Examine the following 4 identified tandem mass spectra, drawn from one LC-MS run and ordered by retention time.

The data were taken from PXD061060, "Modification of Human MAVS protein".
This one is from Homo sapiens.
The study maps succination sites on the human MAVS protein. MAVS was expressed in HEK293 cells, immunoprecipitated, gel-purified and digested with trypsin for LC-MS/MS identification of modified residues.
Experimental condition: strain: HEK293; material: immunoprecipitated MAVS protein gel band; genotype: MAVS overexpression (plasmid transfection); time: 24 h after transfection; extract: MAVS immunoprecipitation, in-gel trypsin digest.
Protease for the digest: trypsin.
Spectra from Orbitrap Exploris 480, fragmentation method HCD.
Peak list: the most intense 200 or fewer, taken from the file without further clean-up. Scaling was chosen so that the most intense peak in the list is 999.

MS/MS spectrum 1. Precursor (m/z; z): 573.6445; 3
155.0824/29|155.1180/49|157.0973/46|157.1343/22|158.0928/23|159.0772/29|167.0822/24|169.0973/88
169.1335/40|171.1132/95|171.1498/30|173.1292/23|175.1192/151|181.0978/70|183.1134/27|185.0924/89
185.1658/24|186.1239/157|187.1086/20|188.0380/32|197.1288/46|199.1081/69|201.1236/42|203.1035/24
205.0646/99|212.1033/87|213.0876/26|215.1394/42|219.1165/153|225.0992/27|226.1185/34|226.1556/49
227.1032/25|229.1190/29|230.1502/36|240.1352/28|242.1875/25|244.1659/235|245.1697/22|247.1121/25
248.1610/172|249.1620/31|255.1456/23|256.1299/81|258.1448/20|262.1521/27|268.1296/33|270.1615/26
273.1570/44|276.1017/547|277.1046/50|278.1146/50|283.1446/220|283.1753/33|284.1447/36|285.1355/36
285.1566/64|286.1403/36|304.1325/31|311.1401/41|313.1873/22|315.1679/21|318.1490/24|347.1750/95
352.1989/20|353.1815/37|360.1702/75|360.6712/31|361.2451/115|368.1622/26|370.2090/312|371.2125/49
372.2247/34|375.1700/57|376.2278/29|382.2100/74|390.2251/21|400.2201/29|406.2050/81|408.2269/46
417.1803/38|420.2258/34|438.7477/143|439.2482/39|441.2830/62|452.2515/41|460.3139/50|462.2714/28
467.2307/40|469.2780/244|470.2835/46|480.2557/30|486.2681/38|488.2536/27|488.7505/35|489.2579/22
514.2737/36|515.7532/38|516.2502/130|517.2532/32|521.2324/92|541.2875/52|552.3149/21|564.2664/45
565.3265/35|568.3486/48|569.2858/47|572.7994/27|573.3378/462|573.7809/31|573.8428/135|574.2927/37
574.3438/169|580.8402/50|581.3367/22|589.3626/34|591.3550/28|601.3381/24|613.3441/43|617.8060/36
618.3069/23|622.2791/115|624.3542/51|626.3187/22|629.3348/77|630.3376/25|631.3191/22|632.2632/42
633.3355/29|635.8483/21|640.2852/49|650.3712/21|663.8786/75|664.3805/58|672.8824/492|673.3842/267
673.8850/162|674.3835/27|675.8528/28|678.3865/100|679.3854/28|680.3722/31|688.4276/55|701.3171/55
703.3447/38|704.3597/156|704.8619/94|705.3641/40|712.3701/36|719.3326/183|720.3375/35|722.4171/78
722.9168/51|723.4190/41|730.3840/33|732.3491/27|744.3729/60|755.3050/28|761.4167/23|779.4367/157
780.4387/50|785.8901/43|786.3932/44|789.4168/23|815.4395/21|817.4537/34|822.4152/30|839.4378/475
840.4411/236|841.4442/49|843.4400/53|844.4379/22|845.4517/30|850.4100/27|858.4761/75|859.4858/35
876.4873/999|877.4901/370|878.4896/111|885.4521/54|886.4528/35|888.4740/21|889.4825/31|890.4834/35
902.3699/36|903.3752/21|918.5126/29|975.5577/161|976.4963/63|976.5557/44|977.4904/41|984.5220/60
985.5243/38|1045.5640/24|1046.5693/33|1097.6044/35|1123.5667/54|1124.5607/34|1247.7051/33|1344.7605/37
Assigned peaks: 212.1033 (b3-CH4SO), 230.1502 (y2-H2O), 248.1610 (y2), 249.1620 (y2 M+1), 268.1296 (internal PTS-H2O), 276.1017 (b3), 277.1046 (b3 M+1), 286.1403 (internal PTS), 304.1325 (internal GM(ox)V), 318.1490 (internal SMV), 347.1750 (a4), 352.1989 (internal PSK(cam)-H2O), 361.2451 (y3), 370.2090 (internal PSK(cam)), 371.2125 (internal PSK(cam) M+1), 372.2247 (internal SK(cam)V), 375.1700 (b4), 390.2251 (y7^2), 408.2269 (b5-CH4SO), 417.1803 (internal PTSM), 438.7477 (y8^2), 439.2482 (y8^2 M+1), 460.3139 (y4), 469.2780 (internal VPSK(cam)), 470.2835 (internal VPSK(cam) M+1), 516.2502 (internal PTSMV), 517.2532 (internal PTSMV M+1), 552.3149 (precursor-CH4SO^3), 580.8402 (y10^2), 581.3367 (y10^2 M+1), 591.3550 (y5), 624.3542 (y11^2), 629.3348 (internal PTSMVL), 630.3376 (internal PTSMVL M+1), 663.8786 (y12-H2O^2), 664.3805 (y12-H2O^2 M+1), 672.8824 (y12^2), 673.3842 (y12^2 M+1), 673.8850 (y12^2 M+2), 674.3835 (y12^2 M+3), 678.3865 (y6), 679.3854 (y6 M+1), 680.3722 (b7-CH4SO), 722.4171 (y13^2), 722.9168 (y13^2 M+1), 723.4190 (y13^2 M+2), 744.3729 (b7), 761.4167 (y7-H2O), 779.4367 (y7), 780.4387 (y7 M+1), 815.4395 (y15-H2O^2), 843.4400 (b8), 844.4379 (b8 M+1), 858.4761 (y8-H2O), 859.4858 (y8-H2O M+1), 876.4873 (y8), 877.4901 (y8 M+1), 878.4896 (y8 M+2), 975.5577 (y9), 976.5557 (y9 M+1), 1247.7051 (y11), 1344.7605 (y12)
Proposed peptide: AGM(ox)VPSK(cam)VPTSMVLTK (0.90)
Modified residues: oxidation on M3 and carbamidomethylation on K7
Measured neutral mass: 1717.912 Da
Residues the ladder does not order: A1-M3, T15-K16

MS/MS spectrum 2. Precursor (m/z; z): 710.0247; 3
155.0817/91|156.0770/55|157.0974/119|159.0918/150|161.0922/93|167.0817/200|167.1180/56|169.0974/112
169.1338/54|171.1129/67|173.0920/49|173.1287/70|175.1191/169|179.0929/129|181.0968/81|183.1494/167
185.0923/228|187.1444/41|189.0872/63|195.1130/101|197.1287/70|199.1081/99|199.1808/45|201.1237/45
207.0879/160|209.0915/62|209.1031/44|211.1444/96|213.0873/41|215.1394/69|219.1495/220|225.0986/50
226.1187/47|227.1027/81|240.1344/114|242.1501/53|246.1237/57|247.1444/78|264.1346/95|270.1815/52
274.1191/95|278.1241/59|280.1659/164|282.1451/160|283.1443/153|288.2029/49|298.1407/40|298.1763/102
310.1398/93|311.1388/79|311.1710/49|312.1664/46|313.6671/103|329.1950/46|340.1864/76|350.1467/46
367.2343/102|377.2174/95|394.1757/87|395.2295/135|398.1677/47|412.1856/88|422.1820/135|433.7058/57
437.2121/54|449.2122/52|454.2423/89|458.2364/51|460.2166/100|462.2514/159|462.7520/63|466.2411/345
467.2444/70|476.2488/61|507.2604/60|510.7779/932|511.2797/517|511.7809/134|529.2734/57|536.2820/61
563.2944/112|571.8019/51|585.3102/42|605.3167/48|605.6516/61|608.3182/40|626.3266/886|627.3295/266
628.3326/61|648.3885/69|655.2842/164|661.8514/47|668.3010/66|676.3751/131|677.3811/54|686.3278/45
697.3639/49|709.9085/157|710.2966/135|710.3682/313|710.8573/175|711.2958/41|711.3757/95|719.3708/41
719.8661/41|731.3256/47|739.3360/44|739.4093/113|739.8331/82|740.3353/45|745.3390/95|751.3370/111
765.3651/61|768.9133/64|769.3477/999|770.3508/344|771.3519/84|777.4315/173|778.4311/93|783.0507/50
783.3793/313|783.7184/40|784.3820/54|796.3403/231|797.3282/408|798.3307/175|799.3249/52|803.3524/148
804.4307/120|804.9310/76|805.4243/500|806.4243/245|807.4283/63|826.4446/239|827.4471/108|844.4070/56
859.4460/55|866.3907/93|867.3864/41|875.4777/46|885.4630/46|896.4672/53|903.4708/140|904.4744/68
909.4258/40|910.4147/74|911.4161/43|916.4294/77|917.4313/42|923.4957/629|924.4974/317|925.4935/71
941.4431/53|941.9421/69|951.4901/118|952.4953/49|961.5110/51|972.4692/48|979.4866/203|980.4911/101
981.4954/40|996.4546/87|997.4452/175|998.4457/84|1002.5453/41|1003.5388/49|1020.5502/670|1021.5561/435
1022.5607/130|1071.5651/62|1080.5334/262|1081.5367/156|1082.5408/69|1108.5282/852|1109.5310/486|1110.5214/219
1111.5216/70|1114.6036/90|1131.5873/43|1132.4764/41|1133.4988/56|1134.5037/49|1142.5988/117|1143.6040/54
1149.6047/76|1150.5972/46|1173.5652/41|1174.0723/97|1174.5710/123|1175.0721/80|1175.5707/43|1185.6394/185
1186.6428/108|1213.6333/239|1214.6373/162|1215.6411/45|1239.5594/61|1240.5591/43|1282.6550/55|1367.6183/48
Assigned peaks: 155.0817 (y2-H2O), 161.0922 (a2), 173.0920 (y2), 189.0872 (b2), 264.1346 (internal PPS-H2O), 280.1659 (internal PSL-H2O), 282.1451 (internal PPS), 298.1407 (internal PAE), 298.1763 (internal PSL), 310.1398 (internal PPD), 312.1664 (y3-NH3), 313.6671 (y6^2), 329.1950 (y3), 340.1864 (internal PLE), 395.2295 (internal PPSL), 433.7058 (b8^2), 454.2423 (internal PAER), 458.2364 (y4), 460.2166 (b4), 462.2514 (y9^2), 462.7520 (y9^2 M+1), 466.2411 (internal DRPP), 467.2444 (internal DRPP M+1), 510.7779 (y10^2), 511.2797 (y10^2 M+1), 511.7809 (y10^2 M+2), 529.2734 (y5), 608.3182 (y6-H2O), 626.3266 (y6), 627.3295 (y6 M+1), 628.3326 (y6 M+2), 686.3278 (b13-H2O^2), 739.4093 (y7), 751.3370 (b7-H2O), 769.3477 (b7), 770.3508 (b7 M+1), 771.3519 (b7 M+2), 826.4446 (y8), 827.4471 (y8 M+1), 923.4957 (y9), 924.4974 (y9 M+1), 925.4935 (y9 M+2), 951.4901 (a9), 952.4953 (a9 M+1), 979.4866 (b9), 980.4911 (b9 M+1), 981.4954 (b9 M+2), 1002.5453 (y10-H2O), 1020.5502 (y10), 1021.5561 (y10 M+1), 1022.5607 (y10 M+2), 1080.5334 (a10), 1081.5367 (a10 M+1), 1082.5408 (a10 M+2), 1108.5282 (b10), 1109.5310 (b10 M+1), 1131.5873 (y11-H2O)
Proposed peptide: TSDRPPDPLEPPSLPAERPG (0.99)
Modified residues: none
Measured neutral mass: 2127.052 Da
Residues the ladder does not order: T1-S2, D3-R4, P5-D7, P19-G20

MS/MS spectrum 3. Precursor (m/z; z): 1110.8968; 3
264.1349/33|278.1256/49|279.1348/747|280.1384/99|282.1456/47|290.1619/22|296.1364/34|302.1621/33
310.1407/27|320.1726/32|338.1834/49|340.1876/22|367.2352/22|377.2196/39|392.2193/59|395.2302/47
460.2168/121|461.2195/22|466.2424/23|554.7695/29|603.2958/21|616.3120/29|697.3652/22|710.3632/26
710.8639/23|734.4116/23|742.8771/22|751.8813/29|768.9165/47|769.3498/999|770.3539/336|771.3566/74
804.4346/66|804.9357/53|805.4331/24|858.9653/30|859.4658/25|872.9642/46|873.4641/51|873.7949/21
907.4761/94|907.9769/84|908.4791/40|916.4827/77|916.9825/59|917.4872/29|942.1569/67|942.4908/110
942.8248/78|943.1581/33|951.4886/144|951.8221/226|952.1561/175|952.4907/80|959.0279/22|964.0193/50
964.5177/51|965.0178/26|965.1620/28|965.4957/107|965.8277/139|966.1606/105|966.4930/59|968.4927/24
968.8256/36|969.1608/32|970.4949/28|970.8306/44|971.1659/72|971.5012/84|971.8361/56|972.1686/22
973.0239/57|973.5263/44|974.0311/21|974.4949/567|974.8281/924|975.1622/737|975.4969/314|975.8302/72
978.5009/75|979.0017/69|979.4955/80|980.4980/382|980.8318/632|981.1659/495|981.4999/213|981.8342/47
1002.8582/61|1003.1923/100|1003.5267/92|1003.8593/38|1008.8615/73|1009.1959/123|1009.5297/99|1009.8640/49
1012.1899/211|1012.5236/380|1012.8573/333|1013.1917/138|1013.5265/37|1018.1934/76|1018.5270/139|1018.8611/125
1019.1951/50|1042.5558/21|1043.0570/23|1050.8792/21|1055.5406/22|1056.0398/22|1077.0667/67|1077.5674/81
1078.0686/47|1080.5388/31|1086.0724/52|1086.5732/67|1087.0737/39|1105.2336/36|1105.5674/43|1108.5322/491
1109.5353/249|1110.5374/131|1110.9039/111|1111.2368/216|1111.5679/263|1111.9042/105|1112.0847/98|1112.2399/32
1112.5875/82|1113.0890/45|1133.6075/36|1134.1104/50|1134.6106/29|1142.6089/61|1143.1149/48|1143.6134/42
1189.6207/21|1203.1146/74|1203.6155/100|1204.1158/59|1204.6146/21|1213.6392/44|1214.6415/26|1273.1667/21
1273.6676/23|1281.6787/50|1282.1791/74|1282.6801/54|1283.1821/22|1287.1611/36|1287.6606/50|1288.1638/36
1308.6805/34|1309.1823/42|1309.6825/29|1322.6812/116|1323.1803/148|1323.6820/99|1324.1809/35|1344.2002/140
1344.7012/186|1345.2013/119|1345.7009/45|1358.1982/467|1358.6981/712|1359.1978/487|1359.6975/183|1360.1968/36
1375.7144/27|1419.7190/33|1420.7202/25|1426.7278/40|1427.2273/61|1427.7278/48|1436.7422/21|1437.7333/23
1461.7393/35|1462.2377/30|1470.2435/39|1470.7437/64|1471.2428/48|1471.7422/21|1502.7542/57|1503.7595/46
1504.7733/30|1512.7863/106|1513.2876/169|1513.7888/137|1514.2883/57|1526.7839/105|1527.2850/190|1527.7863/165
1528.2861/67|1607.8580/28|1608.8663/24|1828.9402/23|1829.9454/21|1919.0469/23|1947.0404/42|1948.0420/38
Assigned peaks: 264.1349 (internal PPS-H2O), 278.1256 (internal AHS-H2O), 279.1348 (y2), 280.1384 (y2 M+1), 282.1456 (internal PPS), 296.1364 (internal AHS), 310.1407 (internal PPD), 320.1726 (internal HSI-H2O), 338.1834 (internal HSI), 340.1876 (internal PLE), 392.2193 (y3), 395.2302 (internal PPSL), 460.2168 (b4), 461.2195 (b4 M+1), 466.2424 (internal DRPP), 554.7695 (b10^2), 603.2958 (b11^2), 616.3120 (y5), 742.8771 (b14-H2O^2), 751.8813 (b14^2), 769.3498 (b7), 770.3539 (b7 M+1), 771.3566 (b7 M+2), 978.5009 (b18^2), 979.0017 (b18^2 M+1), 979.4955 (b18^2 M+2), 1009.8640 (y29^3), 1055.5406 (b20^2), 1056.0398 (b20^2 M+1), 1080.5388 (a10), 1105.2336 (precursor-NH3^3), 1105.5674 (precursor-NH3^3 M+1), 1108.5322 (b10), 1109.5353 (b10 M+1), 1110.5374 (b10 M+2), 1110.9039 (precursor^3), 1111.2368 (precursor^3 M+1), 1111.5679 (precursor^3 M+2), 1111.9042 (precursor^3 M+3), 1203.1146 (b23^2), 1203.6155 (b23^2 M+1), 1204.1158 (b23^2 M+2), 1204.6146 (b23^2 M+3), 1273.1667 (y25-NH3^2), 1273.6676 (y25-NH3^2 M+1), 1281.6787 (y25^2), 1282.1791 (y25^2 M+1), 1282.6801 (y25^2 M+2), 1283.1821 (y25^2 M+3), 1287.1611 (b25^2), 1287.6606 (b25^2 M+1), 1288.1638 (b25^2 M+2), 1322.6812 (b26^2), 1323.1803 (b26^2 M+1), 1323.6820 (b26^2 M+2), 1324.1809 (b26^2 M+3), 1358.1982 (b27^2), 1358.6981 (b27^2 M+1), 1359.1978 (b27^2 M+2), 1359.6975 (b27^2 M+3), 1375.7144 (y14), 1426.7278 (b28^2), 1427.2273 (b28^2 M+1), 1427.7278 (b28^2 M+2), 1461.7393 (b29-NH3^2), 1462.2377 (b29-NH3^2 M+1), 1470.2435 (b29^2), 1470.7437 (b29^2 M+1), 1471.2428 (b29^2 M+2), 1471.7422 (b29^2 M+3), 1502.7542 (b14), 1503.7595 (b14 M+1), 1504.7733 (b14 M+2), 1526.7839 (b30^2), 1527.2850 (b30^2 M+1), 1527.7863 (b30^2 M+2), 1528.2861 (b30^2 M+3), 1828.9402 (y18), 1829.9454 (y18 M+1)
Proposed peptide: TSDRPPDPLEPPSLPAERPGPPTPAAAHSIPY (0.90)
Modified residues: none
Measured neutral mass: 3329.669 Da
Residues the ladder does not order: T1-D3, P5-D7, P8-E10, P12-L14, P15-R18, P19-G20, P21-T23, P24-A25, P31-Y32

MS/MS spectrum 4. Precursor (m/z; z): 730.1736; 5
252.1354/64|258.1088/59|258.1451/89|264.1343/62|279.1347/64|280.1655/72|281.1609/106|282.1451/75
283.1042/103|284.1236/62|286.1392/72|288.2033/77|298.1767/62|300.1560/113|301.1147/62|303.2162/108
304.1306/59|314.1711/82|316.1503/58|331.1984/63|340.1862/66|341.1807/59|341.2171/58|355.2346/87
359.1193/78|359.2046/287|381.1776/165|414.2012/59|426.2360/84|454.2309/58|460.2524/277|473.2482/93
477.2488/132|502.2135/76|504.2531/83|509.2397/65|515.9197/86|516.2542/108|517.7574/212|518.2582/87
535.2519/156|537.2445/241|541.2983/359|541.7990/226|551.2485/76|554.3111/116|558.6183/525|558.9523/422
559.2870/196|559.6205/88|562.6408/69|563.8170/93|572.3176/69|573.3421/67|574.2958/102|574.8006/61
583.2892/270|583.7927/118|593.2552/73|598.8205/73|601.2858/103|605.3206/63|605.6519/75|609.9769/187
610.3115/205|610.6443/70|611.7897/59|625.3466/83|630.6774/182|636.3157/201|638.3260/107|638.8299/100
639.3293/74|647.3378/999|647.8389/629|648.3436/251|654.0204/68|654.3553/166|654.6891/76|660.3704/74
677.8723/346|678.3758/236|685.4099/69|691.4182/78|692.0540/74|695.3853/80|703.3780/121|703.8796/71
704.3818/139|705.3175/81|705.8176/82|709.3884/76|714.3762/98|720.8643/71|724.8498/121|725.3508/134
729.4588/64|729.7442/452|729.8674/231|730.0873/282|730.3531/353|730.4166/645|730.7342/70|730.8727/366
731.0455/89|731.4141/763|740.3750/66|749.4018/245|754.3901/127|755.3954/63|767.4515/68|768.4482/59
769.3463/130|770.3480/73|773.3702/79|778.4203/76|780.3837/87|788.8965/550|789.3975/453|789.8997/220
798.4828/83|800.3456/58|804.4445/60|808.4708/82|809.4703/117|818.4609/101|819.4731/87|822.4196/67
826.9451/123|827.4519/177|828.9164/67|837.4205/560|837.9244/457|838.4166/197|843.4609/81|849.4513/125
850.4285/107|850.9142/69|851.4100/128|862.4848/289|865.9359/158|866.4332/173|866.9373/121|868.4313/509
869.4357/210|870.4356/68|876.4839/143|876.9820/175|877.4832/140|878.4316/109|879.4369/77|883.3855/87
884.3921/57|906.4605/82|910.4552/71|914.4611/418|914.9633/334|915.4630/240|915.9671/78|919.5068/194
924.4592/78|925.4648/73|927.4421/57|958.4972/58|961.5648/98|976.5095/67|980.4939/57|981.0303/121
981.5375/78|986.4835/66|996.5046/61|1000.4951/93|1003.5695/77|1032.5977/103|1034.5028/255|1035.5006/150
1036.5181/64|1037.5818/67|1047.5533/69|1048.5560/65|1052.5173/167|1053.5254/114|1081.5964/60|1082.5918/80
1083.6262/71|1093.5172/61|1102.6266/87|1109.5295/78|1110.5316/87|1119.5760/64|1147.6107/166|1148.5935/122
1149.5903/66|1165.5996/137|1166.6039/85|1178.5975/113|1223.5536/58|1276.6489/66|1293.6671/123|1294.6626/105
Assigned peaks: 252.1354 (internal PGP), 280.1655 (internal PSI-H2O), 282.1451 (internal VAE-H2O), 283.1042 (internal EGN-H2O), 284.1236 (internal PAD), 298.1767 (internal PSI), 300.1560 (internal VAE), 301.1147 (internal EGN), 303.2162 (y2), 355.2346 (internal IQL), 381.1776 (internal PPAD), 414.2012 (internal VAEN), 426.2360 (internal PSIQ), 517.7574 (b10-H2O^2), 518.2582 (b10-H2O^2 M+1), 535.2519 (internal PGPPAD), 541.2983 (y10^2), 541.7990 (y10^2 M+1), 554.3111 (b5), 558.6183 (y16^3), 558.9523 (y16^3 M+1), 559.2870 (y16^3 M+2), 559.6205 (y16^3 M+3), 574.2958 (b11-H2O^2), 574.8006 (b11-H2O^2 M+1), 593.2552 (internal PPADPD), 609.9769 (y18^3), 610.3115 (y18^3 M+1), 610.6443 (y18^3 M+2), 625.3466 (b6), 638.3260 (b12-H2O^2), 638.8299 (b12-H2O^2 M+1), 639.3293 (b12-H2O^2 M+2), 647.3378 (b12^2), 647.8389 (b12^2 M+1), 648.3436 (b12^2 M+2), 740.3750 (y14^2), 754.3901 (b7), 755.3954 (b7 M+1), 780.3837 (y15-NH3^2), 788.8965 (y15^2), 789.3975 (y15^2 M+1), 789.8997 (y15^2 M+2), 828.9164 (y16-NH3^2), 837.4205 (y16^2), 837.9244 (y16^2 M+1), 850.4285 (b8-H2O), 851.4100 (b8-NH3), 865.9359 (y17^2), 866.4332 (y17^2 M+1), 866.9373 (y17^2 M+2), 868.4313 (b8), 869.4357 (b8 M+1), 870.4356 (b8 M+2), 914.4611 (y18^2), 914.9633 (y18^2 M+1), 915.4630 (y18^2 M+2), 915.9671 (y18^2 M+3), 1034.5028 (b10-H2O), 1035.5006 (b10-H2O M+1), 1052.5173 (b10), 1053.5254 (b10 M+1), 1081.5964 (y10), 1082.5918 (y10 M+1), 1165.5996 (b11), 1166.6039 (b11 M+1), 1178.5975 (y11-H2O), 1276.6489 (b12-NH3), 1293.6671 (b12), 1294.6626 (b12 M+1)
Proposed peptide: FGIHVAENPSIQLLEGNPGPPADPDGGPRPQADRK (0.90)
Modified residues: none
Measured neutral mass: 3645.832 Da
Residues the ladder does not order: F1-V5, P9-S10, L13-N17, A22-D25, G26-D33, R34-K35